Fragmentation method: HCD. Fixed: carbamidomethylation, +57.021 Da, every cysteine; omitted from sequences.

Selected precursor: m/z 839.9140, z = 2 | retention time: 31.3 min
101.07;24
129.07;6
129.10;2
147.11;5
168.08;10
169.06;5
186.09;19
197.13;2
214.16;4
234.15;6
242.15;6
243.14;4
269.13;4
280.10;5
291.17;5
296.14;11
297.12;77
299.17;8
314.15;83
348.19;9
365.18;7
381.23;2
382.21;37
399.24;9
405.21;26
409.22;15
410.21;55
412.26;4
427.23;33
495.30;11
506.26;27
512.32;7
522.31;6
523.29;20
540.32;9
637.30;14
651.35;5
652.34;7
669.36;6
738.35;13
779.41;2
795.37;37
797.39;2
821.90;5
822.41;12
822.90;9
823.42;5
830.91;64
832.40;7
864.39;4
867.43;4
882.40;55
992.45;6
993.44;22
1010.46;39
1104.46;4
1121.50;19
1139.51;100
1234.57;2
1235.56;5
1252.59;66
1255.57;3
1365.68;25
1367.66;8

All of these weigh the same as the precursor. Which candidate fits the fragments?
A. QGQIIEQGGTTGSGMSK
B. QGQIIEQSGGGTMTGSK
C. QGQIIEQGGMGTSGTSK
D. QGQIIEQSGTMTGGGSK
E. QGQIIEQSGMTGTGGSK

Answer: D

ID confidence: almost certain, 99%
Interpreted peaks: 147.11 -> y1, 234.15 -> y2, 291.17 -> y3, 348.19 -> y4, 405.21 -> y5, 506.26 -> y6, 637.30 -> y7, 738.35 -> y8, 795.37 -> y9, 882.40 -> y10, 1010.46 -> y11, 1139.51 -> y12, 1252.59 -> y13, 1365.68 -> y14, 186.09 -> b2, 314.15 -> b3, 427.23 -> b4, 540.32 -> b5, 669.36 -> b6, 129.10 -> y1-H2O, 864.39 -> y10-H2O, 992.45 -> y11-H2O, 993.44 -> y11-NH3, 1121.50 -> y12-H2O, 1234.57 -> y13-H2O, 1235.56 -> y13-NH3, 168.08 -> b2-H2O, 169.06 -> b2-NH3, 296.14 -> b3-H2O, 297.12 -> b3-NH3, 409.22 -> b4-H2O, 410.21 -> b4-NH3, 522.31 -> b5-H2O, 523.29 -> b5-NH3, 651.35 -> b6-H2O, 652.34 -> b6-NH3, 779.41 -> b7-H2O, 867.43 -> b8-NH3, 101.07 -> a1, 399.24 -> a4, 512.32 -> a5, 830.91 -> parent-H2O²⁺, 214.16 -> int QI-CO, 242.15 -> int QI, 243.14 -> int IE, 299.17 -> int GQI, 412.26 -> int GQII